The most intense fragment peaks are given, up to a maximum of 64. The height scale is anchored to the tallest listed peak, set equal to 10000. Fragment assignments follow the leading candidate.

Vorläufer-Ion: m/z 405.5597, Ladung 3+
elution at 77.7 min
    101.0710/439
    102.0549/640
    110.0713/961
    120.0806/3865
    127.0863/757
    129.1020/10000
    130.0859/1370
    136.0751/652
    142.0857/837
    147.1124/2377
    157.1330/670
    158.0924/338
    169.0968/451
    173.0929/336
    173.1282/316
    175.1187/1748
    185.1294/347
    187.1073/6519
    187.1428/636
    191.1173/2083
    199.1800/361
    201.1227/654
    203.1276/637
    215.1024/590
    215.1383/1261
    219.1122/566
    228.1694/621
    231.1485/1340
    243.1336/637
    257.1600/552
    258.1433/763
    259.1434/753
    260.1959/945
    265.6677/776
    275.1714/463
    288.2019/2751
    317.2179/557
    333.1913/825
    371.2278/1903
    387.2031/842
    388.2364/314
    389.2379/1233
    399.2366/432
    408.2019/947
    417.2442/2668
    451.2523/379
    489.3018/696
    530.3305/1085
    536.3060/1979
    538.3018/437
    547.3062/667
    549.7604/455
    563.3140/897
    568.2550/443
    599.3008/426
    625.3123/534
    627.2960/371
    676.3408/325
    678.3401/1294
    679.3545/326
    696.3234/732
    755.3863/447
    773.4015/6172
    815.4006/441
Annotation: 147.1124 = y1 +K, 260.1959 = y2 +L, 317.2179 = y3 +G, 547.3062 = y5 +TE, 773.4015 = y7 +PE, 387.2031 = y7^2+, 451.2523 = y8^2+ +K, 215.1024 = b2 +DV, 129.1020 = y1-H2O, 130.0859 = y1-NH3, 755.3863 = y7-H2O, 187.1073 = a2, 627.2960 = internal PETEGL, 102.0549 = immonium E
Assignment: DVVKPETEGLK, secure, 99%
Calculated monoisotopic mass: 1213.6554 Da; Mass error: +1.5 ppm; Share of listed intensity explained: 41%; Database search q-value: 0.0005; Residues whose order the peaks leave open: D1-V2, P5-E6, T7-E8

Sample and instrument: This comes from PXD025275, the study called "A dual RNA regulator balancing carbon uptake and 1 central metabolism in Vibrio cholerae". The sample was taken from Vibrio cholerae O1 biovar El Tor str. N16961. Proteins were digested with trypsin. Peptides were fragmented with HCD and the spectra were recorded on Q Exactive Plus.